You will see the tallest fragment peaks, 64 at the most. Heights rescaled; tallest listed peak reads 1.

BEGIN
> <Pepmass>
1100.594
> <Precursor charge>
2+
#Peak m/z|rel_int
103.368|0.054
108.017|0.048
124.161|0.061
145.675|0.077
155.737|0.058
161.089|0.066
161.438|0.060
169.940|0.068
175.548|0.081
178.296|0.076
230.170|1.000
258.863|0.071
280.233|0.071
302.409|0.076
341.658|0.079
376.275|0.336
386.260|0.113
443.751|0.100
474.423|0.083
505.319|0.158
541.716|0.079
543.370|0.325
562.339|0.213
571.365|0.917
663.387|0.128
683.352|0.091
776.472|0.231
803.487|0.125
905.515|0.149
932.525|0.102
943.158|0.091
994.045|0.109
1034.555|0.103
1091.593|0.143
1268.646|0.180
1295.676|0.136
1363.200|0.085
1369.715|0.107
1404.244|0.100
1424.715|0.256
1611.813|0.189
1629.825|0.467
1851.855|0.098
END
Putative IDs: {"[TMT6plex]-LK[Succinyl]PYTSFEELTGEK[TMT6plex]": 0.90}
Calculated monoisotopic mass: 2199.1717 Da | Bond coverage: 10 of 13 | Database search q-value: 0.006 | From protein: Prostaglandin G/H synthase 2 (PTGS2, A0A8C0LV05) | Residues: 544-557 | Taxon: Canis lupus | Order not shown by the fragments: L1-K2, P3-Y4, S6-F7
Assigned peaks:
cleaved tag: 230.170
y1: 376.275
y2: 505.319
a2: 543.370
y3: 562.339
b2: 571.365
y4: 663.387
y5: 776.472
y6: 905.515
b5: 932.525
y7: 1034.555
precursor-H2O^2+: 1091.593
y9: 1268.646
b8: 1295.676
y10: 1369.715
b9: 1424.715
y12-H2O: 1611.813
y12: 1629.825

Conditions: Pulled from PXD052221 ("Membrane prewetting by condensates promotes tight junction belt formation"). The biological material was derived from Canis lupus familiaris. Time-resolved APEX2 proximity proteomics of ZO-1 in MDCK-II cells after a calcium switch, to follow how tight junction composition changes during belt assembly. Samples are compared with the calcium-depleted state (time zero) using TMT10plex labelling. Sample details: strain: MDCK-II. Digest: trypsin. Instrument of acquisition: Orbitrap Fusion Lumos.